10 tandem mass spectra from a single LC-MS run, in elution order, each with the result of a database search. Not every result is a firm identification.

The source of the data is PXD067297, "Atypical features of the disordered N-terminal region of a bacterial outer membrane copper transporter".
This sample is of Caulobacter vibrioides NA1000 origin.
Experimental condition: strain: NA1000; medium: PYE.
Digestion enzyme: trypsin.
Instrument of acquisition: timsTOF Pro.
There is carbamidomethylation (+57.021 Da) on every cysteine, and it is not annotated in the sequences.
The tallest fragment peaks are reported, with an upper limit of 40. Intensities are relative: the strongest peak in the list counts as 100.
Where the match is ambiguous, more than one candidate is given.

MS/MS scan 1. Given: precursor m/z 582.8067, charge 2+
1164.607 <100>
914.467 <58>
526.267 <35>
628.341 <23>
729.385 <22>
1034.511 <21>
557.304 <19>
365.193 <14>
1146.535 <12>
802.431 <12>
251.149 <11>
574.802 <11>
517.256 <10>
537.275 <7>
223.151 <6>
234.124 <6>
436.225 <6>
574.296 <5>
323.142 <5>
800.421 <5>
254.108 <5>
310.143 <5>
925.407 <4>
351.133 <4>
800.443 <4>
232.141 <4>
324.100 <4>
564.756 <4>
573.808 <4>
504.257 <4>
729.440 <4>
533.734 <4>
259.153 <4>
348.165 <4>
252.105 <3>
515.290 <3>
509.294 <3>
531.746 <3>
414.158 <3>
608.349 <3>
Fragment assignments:
- y2+ +GR, 232.14
- y5+ +PDL, 557.30
- y6+ +A, 628.34
- y7+ +T, 729.39
- y8+ +A, 800.42
- y9+ +N, 914.47
- y10++ +H, 526.27
- b2+ +IH, 251.15
- b3+ +N, 365.19
- b4+ +A, 436.23
- b5+ +T, 537.28
- y10-NH3+, 1034.51
- y10-H2O++, 517.26
- b3-NH3+, 348.17
- a2+, 223.15
- prec-H2O++, 573.81
- prec-NH3++, 574.30
- prec+, 1164.61
Top hit: IHNATAPDLGR, probability 0.99
Error: -5.0 ppm; Share of listed intensity explained: 76%

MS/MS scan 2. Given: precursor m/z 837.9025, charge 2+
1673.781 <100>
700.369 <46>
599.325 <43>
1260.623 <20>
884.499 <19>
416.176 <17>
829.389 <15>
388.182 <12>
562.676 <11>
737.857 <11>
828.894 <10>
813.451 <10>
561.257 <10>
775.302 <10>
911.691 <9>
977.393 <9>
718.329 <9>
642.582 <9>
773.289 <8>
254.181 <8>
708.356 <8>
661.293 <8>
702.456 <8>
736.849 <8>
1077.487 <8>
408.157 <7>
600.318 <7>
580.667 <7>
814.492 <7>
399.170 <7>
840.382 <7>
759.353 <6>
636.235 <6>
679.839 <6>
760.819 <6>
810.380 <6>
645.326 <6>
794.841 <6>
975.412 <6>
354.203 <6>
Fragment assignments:
- y6+, 599.33
- y7+ +T, 700.37
- y8+ +L, 813.45
- y9+ +A, 884.50
- y14++, 679.84
- y15++ +G, 708.36
- b5+, 416.18
- b11+, 975.41
- b9-H2O+, 773.29
- a5+, 388.18
- prec-H2O++, 828.89
- prec-NH3++, 829.39
Top hit: SDGGVGCGTALTPAGQAR, probability 0.90
Error: +6.8 ppm; Share of listed intensity explained: 39%

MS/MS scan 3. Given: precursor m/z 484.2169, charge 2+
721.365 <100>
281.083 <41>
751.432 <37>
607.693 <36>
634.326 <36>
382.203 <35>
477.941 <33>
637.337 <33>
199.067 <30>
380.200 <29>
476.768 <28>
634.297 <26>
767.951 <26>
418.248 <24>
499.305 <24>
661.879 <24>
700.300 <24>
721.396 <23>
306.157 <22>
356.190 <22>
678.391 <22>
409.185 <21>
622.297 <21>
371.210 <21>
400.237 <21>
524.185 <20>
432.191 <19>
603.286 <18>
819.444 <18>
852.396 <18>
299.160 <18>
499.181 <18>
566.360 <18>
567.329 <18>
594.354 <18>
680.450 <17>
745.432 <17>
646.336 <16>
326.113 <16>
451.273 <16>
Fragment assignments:
- y5+, 634.33
- y6+ +S, 721.37
- y7+ +M, 852.40
- y3-NH3+, 356.19
Top hit: DMSFNPTR, probability 0.70

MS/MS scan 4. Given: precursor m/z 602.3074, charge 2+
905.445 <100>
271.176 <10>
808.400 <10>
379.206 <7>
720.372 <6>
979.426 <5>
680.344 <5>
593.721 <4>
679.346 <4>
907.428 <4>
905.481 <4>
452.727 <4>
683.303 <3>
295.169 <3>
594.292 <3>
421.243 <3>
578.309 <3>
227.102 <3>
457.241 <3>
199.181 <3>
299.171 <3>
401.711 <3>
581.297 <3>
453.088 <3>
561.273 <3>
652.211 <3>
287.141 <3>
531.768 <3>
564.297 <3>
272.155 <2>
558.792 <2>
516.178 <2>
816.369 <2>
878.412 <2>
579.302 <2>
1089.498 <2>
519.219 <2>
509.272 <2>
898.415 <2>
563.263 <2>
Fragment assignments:
- y3+ +GFR, 379.21
- y5+ +AQ, 578.31
- y6+ +T, 679.35
- y7+ +Q[Deamidated], 808.40
- y8+ +P, 905.45
- b4+, 299.17
- y5-NH3+, 561.27
- a4+, 271.18
- internal-PQ[Deamidated], 227.10
Top hit: AGGLPQ[Deamidated]TAQGFR, probability 0.75

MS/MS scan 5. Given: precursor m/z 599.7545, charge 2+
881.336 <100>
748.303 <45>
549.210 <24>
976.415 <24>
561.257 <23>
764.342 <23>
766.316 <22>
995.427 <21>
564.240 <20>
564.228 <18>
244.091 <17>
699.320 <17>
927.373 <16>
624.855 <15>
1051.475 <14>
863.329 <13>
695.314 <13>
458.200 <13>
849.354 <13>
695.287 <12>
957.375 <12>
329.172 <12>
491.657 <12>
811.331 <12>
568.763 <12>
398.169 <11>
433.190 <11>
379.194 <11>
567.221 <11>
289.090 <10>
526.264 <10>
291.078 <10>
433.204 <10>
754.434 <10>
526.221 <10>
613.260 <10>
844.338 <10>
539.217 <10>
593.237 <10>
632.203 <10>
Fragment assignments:
- y4+, 433.19
- y6+ +GA, 561.26
- b5+, 567.22
- b7+ +AG, 695.29
- b8+ +A, 766.32
- b9+ +D, 881.34
- b5-H2O+, 549.21
- b8-H2O+, 748.30
- b9-H2O+, 863.33
- b10-H2O+, 976.42
- internal-GAD, 244.09
Top hit: TTGFCAGADLGE, probability 0.80

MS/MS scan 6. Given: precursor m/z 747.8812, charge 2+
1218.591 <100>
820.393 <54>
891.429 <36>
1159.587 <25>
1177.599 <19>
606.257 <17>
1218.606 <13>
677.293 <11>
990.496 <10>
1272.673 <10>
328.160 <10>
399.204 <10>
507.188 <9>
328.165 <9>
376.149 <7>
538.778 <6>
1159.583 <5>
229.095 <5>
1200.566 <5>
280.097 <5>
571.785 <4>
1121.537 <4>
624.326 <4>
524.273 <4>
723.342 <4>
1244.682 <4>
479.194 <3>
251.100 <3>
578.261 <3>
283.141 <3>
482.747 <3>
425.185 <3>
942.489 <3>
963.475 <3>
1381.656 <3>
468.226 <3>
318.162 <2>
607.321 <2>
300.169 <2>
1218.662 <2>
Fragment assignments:
- y3+ +IGE, 318.16
- y9+, 942.49
- b3+ +YFN, 425.19
- b8+, 963.48
- b9++ +L, 538.78
- b10+ +T, 1177.60
- b10-H2O+, 1159.59
- b11-H2O+, 1272.67
- a2+, 283.14
Top hit: YFNKPANQLTIGE, probability 0.85
Error: -2.4 ppm; Share of listed intensity explained: 17%

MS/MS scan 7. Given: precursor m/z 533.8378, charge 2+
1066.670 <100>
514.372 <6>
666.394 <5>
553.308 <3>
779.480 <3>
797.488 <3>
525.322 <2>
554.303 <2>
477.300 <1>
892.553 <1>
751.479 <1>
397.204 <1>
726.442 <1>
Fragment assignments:
- y4+, 514.37
- y6+ +PD, 726.44
- y7+ +A, 797.49
- y8++ +R, 477.30
- b5+, 553.31
- b6+ +I, 666.39
- b7+ +I, 779.48
- b8+ +I, 892.55
- a7+, 751.48
- prec-NH3++, 525.32
- prec+, 1066.67
Top hit: LRAPDIIIR, probability 0.99
Error: -4.5 ppm; Share of listed intensity explained: 97%

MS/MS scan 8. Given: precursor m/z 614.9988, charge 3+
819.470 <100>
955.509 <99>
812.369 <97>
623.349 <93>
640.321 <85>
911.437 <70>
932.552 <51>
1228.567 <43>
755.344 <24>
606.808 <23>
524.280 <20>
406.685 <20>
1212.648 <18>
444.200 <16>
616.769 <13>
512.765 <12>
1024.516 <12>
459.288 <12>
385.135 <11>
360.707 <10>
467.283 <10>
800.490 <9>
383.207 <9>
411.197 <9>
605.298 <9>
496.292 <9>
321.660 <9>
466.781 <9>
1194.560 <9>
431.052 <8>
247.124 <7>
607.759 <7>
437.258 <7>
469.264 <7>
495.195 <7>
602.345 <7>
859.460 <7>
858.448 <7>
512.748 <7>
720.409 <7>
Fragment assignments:
- y3+ +HCK, 444.20
- y5+ +PV, 640.32
- y6+ +D, 755.34
- y7+ +G, 812.37
- y7++, 406.69
- y8+ +V, 911.44
- y9+ +L, 1024.52
- y9++, 512.77
- b4+, 411.20
- b5+ +I, 524.28
- b6+ +V, 623.35
- b7+ +P, 720.41
- b7++, 360.71
- b8+ +V, 819.47
- b9+ +L, 932.55
- b9++, 466.78
- b9++ M+1, 467.28
Top hit: SVSHIVPVLVGDPVHCK, probability 0.99
Error: -4.1 ppm; Share of listed intensity explained: 65%

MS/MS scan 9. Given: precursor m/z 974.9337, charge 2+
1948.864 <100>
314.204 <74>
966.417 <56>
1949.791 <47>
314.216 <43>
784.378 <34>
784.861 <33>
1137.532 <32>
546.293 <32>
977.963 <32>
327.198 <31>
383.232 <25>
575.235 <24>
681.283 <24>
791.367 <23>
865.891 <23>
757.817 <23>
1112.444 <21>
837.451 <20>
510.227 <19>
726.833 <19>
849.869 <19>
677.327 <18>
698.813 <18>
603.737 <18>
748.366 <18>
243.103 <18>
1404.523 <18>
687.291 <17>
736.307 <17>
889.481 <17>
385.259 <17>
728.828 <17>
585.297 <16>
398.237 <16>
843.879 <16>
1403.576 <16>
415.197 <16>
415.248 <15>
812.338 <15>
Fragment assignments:
- y4+, 510.23
- y6+ +GN, 681.28
- y7+ +M, 812.34
- y9+ +HY, 1112.44
- y12+ +GYA, 1403.58
- b3+ +SIL, 314.20
- b5+ +MT, 546.29
- b10+, 1137.53
- b15++, 865.89
- b6-H2O+, 585.30
- b7-H2O+, 748.37
- prec-NH3++, 966.42
- prec+, 1948.86
Top hit: SILMTGYAHYMGNQYAE, probability 0.80

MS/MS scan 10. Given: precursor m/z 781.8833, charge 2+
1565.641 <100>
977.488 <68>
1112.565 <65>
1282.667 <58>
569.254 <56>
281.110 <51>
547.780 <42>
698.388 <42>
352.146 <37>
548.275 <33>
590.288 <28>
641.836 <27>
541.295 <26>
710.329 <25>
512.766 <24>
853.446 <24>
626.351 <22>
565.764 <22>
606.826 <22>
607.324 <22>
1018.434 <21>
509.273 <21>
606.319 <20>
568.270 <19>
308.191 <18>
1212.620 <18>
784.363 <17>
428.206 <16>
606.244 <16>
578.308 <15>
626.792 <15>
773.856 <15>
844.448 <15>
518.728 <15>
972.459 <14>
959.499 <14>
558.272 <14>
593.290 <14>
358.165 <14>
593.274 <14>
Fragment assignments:
- y2+ +FD, 281.11
- y3+ +A, 352.15
- y7+, 710.33
- y10+ +GPI, 977.49
- b9+, 853.45
- b12+ +TSA, 1112.57
- b14+ +VA, 1282.67
- y10-H2O+, 959.50
- b6-H2O+, 568.27
- b6-NH3+, 569.25
Top hit: ISNDGVGPITSAVAFD, probability 0.90
Error: -6.6 ppm; Share of listed intensity explained: 37%